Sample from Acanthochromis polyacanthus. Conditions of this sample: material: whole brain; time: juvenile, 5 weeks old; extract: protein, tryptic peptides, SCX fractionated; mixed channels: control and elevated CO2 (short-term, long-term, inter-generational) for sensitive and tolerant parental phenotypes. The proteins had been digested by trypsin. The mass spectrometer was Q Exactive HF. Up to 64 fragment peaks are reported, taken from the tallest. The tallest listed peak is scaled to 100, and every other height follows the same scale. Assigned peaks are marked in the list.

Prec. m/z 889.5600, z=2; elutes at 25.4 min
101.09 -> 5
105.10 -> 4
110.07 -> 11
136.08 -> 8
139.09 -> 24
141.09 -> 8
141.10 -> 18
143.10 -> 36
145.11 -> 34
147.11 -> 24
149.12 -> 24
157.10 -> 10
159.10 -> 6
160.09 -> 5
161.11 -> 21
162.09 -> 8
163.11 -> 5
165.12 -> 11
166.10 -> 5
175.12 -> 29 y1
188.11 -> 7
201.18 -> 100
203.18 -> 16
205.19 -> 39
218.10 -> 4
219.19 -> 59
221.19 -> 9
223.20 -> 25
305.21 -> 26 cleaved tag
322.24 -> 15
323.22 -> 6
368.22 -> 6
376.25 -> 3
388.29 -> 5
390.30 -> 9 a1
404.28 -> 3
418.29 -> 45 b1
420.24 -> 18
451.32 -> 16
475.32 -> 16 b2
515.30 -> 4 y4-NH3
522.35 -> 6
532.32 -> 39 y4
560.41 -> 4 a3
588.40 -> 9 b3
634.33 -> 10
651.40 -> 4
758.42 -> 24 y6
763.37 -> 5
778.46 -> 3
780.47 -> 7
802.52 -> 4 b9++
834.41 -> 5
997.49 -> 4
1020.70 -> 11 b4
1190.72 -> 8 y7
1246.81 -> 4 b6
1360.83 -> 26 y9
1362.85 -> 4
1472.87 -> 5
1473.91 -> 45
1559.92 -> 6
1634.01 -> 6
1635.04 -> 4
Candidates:
* (itraq8)-LGIK(itraq8)PEPLFR | 0.99
Mods: an iTRAQ 8-plex tag on the N-terminus and an iTRAQ 8-plex tag on K4
Mass error: -1.2 ppm
Bond coverage: 6 of 9
From protein: Microtubule-associated protein 1Ab (A0A3Q1EYE7)
Location: 169-178
Neutral mass: 1777.105 Da
Residues whose order the peaks leave open: P5-E6, P7-F9